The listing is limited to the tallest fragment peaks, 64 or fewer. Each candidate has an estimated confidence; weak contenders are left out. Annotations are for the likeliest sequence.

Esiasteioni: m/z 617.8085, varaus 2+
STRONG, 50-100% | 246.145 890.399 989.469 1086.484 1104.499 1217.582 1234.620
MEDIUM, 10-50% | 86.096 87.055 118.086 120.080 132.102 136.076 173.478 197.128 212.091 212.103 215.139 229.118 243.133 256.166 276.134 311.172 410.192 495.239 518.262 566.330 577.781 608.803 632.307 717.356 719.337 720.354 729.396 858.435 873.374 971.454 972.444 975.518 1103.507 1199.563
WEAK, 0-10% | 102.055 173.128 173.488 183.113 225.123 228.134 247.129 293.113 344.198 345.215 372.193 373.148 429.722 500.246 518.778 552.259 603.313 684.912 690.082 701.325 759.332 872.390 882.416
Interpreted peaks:
y1: 132.10
y2: 246.15
y3: 345.22
y6: 603.31
y7: 717.36
b2: 243.13
b4: 518.26
b5: 632.31
b6: 719.34
b8: 890.40
b9: 989.47
b10: 1103.51
y2-H2O: 228.13
y2-NH3: 229.12
b2-H2O: 225.12
b3-H2O: 372.19
b4-H2O: 500.25
b6-H2O: 701.33
b7-NH3: 759.33
b8-H2O: 872.39
b8-NH3: 873.37
b9-H2O: 971.45
b9-NH3: 972.44
b10-NH3: 1086.48
a1: 102.06
a2: 215.14
precursor-H2O(2+): 608.80
internal FQ: 276.13
internal NSGN: 373.15
L/I immonium: 86.10
N immonium: 87.06
F immonium: 120.08
Rank 1: ELFQNSGNVNL 99%
Mods: none | Chemical formula: C53H83N15O19 | Intensity explained: 49% | Observed mass: 1233.602 Da | Residues whose order the peaks leave open: E1-L2, F3-Q4, G7-N8

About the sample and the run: Organism(s): Homo sapiens. The spectra come from peptides that were not subjected to protease digestion. The spectra were recorded on Orbitrap Fusion.